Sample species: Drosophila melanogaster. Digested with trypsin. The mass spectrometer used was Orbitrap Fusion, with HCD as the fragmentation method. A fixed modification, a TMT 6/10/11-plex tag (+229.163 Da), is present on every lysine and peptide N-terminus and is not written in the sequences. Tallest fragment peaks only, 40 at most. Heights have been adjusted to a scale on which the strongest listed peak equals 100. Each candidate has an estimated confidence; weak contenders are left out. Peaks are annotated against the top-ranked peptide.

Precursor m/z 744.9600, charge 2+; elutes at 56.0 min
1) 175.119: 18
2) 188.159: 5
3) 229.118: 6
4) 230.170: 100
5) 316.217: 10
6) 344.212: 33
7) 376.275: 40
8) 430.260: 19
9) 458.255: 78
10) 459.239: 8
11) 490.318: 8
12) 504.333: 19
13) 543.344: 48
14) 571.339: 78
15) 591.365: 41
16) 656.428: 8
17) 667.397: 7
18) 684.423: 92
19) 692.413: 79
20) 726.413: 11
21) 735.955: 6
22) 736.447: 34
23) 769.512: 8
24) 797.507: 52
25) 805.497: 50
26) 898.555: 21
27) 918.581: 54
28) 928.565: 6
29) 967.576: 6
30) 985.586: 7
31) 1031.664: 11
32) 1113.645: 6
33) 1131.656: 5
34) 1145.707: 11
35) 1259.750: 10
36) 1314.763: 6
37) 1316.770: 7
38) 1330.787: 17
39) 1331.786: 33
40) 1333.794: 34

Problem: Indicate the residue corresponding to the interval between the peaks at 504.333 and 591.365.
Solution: It works out to 87.032, which fits serine (S) (residue mass 87.032).

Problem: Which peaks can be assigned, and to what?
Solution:
y(1) +K 376.275
y(2) +Q 504.333
y(3) +S 591.365
y(4) +T 692.413
y(5) +I 805.497
y(6) +L 918.581
y(7) +I 1031.664
y(8) +N 1145.707
b(1) +N 344.212
b(2) +N 458.255
b(3) +I 571.339
b(4) +L 684.423
b(5) +I 797.507
b(6) +T 898.555
b(7) +S 985.586
b(8) +Q 1113.645
b(4)-NH3 667.397
b(7)-H2O 967.576
a(1) 316.217
a(2) 430.260
a(3) 543.344
a(4) 656.428
a(5) 769.512
precursor-H2O^2 735.955
precursor-NH3^2 736.447
intact tag 230.170

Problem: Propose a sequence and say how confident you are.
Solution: NNILITSQK (prob. 0.99)

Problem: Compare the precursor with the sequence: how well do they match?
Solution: m/z (calc) = 744.9611; error = -1.5 ppm.

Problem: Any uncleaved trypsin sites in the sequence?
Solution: No.